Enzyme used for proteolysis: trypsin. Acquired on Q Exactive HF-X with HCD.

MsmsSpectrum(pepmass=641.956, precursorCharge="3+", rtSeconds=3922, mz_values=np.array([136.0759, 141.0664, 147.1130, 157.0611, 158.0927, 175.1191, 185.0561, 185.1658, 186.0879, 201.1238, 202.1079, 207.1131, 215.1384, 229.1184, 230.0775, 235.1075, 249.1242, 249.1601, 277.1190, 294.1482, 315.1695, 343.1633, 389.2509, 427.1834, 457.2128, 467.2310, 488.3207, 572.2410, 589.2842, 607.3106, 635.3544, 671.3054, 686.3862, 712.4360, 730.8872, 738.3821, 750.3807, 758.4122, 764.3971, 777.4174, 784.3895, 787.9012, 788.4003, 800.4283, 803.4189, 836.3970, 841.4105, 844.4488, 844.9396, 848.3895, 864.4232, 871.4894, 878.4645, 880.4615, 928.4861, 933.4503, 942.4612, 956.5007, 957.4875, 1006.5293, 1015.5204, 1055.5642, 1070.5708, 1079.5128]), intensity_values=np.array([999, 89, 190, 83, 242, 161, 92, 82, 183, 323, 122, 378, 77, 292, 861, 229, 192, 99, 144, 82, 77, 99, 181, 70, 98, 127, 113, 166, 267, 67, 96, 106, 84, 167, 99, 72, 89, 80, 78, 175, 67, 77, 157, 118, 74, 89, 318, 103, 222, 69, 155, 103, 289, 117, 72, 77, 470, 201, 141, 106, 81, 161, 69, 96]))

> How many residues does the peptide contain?
Number of residues: 17.

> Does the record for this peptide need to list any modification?
Yes. Present: oxidation on M13.

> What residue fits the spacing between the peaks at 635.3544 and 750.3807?
Delta = 115.0263; match: aspartate (D) (residue mass 115.0269).

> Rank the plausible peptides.
NAFDYYASGANDM[+15.9949]VTLR
Match probability: 99%

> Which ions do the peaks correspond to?
175.1191: y1, 389.2509: y3, 488.3207: y4, 635.3544: y5, 750.3807: y6, 864.4232: y7, 1079.5128: y10, 186.0879: b2, 686.3862: y6-CH4SO, 800.4283: y7-CH4SO, 928.4861: y9-CH4SO, 1015.5204: y10-CH4SO, 158.0927: a2, 136.0759: imm Y

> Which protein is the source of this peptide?
Glycolate Oxidase (GOX, D8LDI6), residues 43 to 59.